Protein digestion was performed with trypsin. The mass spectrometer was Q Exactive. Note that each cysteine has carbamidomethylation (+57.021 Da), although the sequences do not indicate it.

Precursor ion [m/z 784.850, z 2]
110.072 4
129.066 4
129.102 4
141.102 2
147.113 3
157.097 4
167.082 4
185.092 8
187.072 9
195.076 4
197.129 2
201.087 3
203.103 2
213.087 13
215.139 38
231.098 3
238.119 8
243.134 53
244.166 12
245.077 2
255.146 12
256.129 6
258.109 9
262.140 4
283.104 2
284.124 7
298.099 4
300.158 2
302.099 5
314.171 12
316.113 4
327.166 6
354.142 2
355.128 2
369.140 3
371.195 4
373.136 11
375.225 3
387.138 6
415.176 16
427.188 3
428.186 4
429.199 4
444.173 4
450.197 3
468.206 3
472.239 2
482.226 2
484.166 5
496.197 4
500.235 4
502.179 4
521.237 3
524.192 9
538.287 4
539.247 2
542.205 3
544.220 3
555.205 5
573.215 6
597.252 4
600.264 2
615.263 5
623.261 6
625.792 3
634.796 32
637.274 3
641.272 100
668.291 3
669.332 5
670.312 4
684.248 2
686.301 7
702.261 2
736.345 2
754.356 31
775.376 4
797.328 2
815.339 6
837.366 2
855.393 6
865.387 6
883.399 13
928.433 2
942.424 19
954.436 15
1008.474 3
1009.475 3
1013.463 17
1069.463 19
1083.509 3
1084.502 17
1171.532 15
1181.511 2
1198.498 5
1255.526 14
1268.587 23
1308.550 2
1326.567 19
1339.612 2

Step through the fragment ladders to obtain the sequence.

The neutral mass is 1567.685 Da for the 2+ precursor at m/z 784.850.

Series: y; read from: C-terminus; start: water plus a proton (19.018):
y2 255.146: +236.128 = a mass that would fit H + V
y3 415.176: +160.030 = C(+57.02)
y4 544.220: +129.044 = E
y5 641.272: +97.052 = P
y6 754.356: +113.084 = L/I
y7 883.399: +129.043 = E
y8 954.436: +71.037 = A
y9 1069.463: +115.027 = D
y10 1198.498: +129.035 = E
y11 1255.526: +57.028 = G
y12 1326.567: +71.041 = A
How far from the last y ion to MH+? 242.13 = a mass that would fit E + L/I, or K + N

b-ion ladder, read starting at the N-terminus, from a single proton (1.007):
b2 243.134: +242.127 = a mass that would fit E + L/I, or K + N
b3 314.171: +71.037 = A
b4 371.195: +57.024 = G
b5 500.235: +129.040 = E
b6 615.263: +115.028 = D
b7 686.301: +71.038 = A
b8 815.339: +129.038 = E
b9 928.433: +113.094 = L/I

The steps fix <242.127>AGEDAELPEC<236.128>, where a mass stands for residues that they leave open. I and L are not distinguished.

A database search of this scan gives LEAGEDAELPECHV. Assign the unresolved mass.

242.127 = LE (calculated 242.127)
236.128 = HV (calculated 236.127)
The whole peptide comes to 1567.682 Da, against 1567.685 measured.

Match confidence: almost certain
Peak labels:
* 255.15 = y2
* 415.18 = y3
* 544.22 = y4
* 641.27 = y5
* 754.36 = y6
* 883.40 = y7
* 954.44 = y8
* 1069.46 = y9
* 1198.50 = y10
* 1255.53 = y11
* 1326.57 = y12
* 243.13 = b2
* 314.17 = b3
* 371.20 = b4
* 500.24 = b5
* 615.26 = b6
* 686.30 = b7
* 815.34 = b8
* 928.43 = b9
* 623.26 = y5-H2O
* 736.35 = y6-H2O
* 865.39 = y7-H2O
* 1308.55 = y12-H2O
* 482.23 = b5-H2O
* 597.25 = b6-H2O
* 668.29 = b7-H2O
* 797.33 = b8-H2O
* 215.14 = a2
* 472.24 = a5
* 129.07 = int AG
* 187.07 = int GE
* 201.09 = int EA
* 245.08 = int ED
* 258.11 = int EAG
* 298.10 = int CH
* 302.10 = int GED
* 316.11 = int EDA
* 373.14 = int AGED
* 387.14 = int PEC
* 429.20 = int DAEL
* 524.19 = int PECH
* 110.07 = imm H
Probable co-eluting peptide: ETAPSAASADMYLDK, charge 2, m/z 785.36; its peaks: y1 147.11, b2 231.10, y2 262.14, y3 375.23, y4 538.29, y5 669.33, y7 855.39, y8 942.42, y9 1013.46, y10 1084.50, y11 1171.53, y12 1268.59, y13 1339.61